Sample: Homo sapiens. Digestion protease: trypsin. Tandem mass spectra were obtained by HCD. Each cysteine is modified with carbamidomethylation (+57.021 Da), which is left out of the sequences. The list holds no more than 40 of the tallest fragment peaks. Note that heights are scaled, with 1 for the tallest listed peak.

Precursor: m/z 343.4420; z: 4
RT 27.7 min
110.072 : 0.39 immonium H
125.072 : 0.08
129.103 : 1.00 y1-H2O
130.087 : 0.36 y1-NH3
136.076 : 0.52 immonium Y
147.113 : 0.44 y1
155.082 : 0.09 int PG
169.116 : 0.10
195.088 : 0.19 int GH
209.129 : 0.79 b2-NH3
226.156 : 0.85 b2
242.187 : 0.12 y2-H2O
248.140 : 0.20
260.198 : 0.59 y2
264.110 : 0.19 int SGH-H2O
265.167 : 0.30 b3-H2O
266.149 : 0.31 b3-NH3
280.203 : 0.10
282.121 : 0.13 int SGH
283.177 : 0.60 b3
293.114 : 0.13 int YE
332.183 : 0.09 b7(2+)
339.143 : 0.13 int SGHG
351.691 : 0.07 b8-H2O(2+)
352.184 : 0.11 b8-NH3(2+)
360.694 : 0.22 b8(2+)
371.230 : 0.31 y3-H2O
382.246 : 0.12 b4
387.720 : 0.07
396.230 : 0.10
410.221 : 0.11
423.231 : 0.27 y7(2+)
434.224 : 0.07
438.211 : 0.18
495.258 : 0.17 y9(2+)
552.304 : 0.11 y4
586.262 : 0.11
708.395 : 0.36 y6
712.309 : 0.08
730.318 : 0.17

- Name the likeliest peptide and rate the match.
  * KPGVSGHGVYELK [99%]

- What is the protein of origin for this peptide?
  E3 ubiquitin-protein ligase UBR1 (UBR1, Q8IWV7), residues 812 to 824.

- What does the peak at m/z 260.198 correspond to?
  m/z 260.198 is assigned as y2, that is, the last 2 residues (LK), charge 1+.